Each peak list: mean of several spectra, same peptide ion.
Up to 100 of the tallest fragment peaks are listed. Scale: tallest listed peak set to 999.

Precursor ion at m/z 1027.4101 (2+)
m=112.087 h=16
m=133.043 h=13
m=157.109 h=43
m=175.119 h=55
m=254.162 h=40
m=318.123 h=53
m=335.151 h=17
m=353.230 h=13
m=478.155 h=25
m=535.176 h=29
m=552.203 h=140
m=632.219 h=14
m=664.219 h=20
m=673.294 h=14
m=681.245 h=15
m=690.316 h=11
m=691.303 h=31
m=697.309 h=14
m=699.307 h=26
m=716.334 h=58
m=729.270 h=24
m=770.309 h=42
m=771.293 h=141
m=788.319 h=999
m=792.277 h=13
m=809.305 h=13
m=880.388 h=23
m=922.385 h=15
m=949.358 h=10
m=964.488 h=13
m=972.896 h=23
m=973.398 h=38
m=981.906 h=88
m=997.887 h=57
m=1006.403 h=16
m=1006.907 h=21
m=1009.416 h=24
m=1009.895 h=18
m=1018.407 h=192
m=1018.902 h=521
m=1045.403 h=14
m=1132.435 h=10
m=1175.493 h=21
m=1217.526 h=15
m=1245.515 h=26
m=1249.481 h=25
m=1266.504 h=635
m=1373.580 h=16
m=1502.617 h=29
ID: RPVC[+57.0215]C[+57.0215]DPC[+57.0215]SLQEGC[+57.0215]C[+57.0215]R (almost certain)
Mods: carbamidomethylation on C4, carbamidomethylation on C5, carbamidomethylation on C8, carbamidomethylation on C14 and carbamidomethylation on C15; Chemical formula: C77H128N28O28S5; Calculated mass: 2052.8056 Da; Matched intensity: 84%; Bonds covered: 12 of 15; Order not shown by the fragments: P7-C8, G13-C14
Peak annotations:
ion	m/z
imm R-17	112.087
imm C(cam)	133.043
y1-18	157.109
y1	175.119
b2	254.162
y2-17	318.123
y2	335.151
b3	353.230
y3-17	478.155
y4-17	535.176
y4	552.203
PVC[+57.0215]C[+57.0215]D internal	632.219
y5-17	664.219
b5	673.294
y5	681.245
PVC[+57.0215]C[+57.0215]DP internal	729.270
b6-18	770.309
b6	788.319
y6-17	792.277
y6	809.305
y7	922.385
y15^2	949.358
y8	1009.416
parent-18^2	1018.407
parent-17^2	1018.902
b8	1045.403
b9	1132.435
a10	1217.526
b10	1245.515
y10-17	1249.481
y10	1266.504
b11	1373.580
b12	1502.617

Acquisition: Source species: Homo sapiens. The peptide ions were fragmented by HCD.